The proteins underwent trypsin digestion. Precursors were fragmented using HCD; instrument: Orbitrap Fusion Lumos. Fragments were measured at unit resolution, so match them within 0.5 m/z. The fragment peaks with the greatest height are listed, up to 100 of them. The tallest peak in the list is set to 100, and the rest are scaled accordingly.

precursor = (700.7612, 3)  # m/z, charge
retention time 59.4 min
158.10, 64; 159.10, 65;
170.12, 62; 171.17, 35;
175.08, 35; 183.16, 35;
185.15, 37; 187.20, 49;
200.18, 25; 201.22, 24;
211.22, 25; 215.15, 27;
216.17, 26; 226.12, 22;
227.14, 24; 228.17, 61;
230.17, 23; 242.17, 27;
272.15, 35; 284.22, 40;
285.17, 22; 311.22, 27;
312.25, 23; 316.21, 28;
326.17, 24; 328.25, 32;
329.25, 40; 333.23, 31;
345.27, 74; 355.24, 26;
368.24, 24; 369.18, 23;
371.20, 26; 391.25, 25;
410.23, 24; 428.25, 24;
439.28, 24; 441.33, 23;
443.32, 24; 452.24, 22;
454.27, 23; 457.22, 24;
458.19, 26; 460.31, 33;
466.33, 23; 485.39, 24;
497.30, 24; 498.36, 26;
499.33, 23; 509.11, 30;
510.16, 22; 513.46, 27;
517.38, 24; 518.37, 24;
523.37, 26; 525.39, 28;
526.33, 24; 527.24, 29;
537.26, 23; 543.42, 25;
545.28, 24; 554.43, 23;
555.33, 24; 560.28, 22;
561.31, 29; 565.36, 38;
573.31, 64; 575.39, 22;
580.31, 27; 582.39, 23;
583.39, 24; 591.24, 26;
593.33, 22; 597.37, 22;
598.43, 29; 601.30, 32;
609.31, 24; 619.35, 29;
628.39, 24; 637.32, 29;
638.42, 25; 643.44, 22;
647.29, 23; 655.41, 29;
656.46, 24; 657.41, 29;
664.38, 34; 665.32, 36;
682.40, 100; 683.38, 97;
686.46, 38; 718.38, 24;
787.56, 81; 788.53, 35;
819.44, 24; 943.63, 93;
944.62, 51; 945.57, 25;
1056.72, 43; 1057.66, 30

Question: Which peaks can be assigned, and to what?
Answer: 175.08 is y1+, 345.27 is y3+, 460.31 is y4+, 573.31 is y5+, 686.46 is y6+, 787.56 is y7+, 943.63 is y9+, 1056.72 is y10+, 284.22 is b3+, 561.31 is b5+, 555.33 is y5-H2O+, 788.53 is y7+ iso1, 944.62 is y9+ iso1, 1057.66 is y10+ iso1

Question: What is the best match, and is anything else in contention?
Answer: LGIYNKNKLLGVTLLDGLR - 99%

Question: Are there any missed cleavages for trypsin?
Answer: 2: after K6 and K8.

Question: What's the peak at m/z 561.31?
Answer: Peak at m/z 561.31, assigned b5+: the first 5 residues (LGIYN), charge 1+.

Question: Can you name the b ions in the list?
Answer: b3 and b5.